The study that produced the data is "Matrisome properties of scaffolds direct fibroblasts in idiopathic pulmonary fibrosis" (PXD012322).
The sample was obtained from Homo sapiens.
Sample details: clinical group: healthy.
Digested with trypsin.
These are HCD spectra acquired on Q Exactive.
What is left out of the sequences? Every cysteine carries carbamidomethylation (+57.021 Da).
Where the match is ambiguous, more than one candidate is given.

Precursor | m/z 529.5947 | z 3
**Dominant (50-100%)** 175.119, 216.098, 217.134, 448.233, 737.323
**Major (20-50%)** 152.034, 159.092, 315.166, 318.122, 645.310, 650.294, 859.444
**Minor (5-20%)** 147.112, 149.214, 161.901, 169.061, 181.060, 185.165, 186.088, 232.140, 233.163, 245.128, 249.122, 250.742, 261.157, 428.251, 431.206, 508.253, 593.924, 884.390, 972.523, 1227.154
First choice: SQVLQFFSSDICR
Probability: 0.99
Modifications: only the fixed ones | Calculated mass: 1585.7559 Da | Matched intensity: 50% | Bonds covered: 8 of 12 | Precursor neutral mass: 1585.762 Da
Marked peaks: 175.119 (y1+), 216.098 (b2+), 315.166 (b3+), 318.122 (y2-NH3+), 428.251 (b4+), 431.206 (y3-NH3+), 448.233 (y3+), 650.294 (y5+), 737.323 (y6+), 884.390 (y7+)
Likely co-fragmented peptide: GQPFWLTLHFEGR/3 at m/z 529.94, with 186.088 (b2+), 232.140 (y2+), 508.253 (y4+), 645.310 (y5+), 859.444 (y7+), 972.523 (y8+)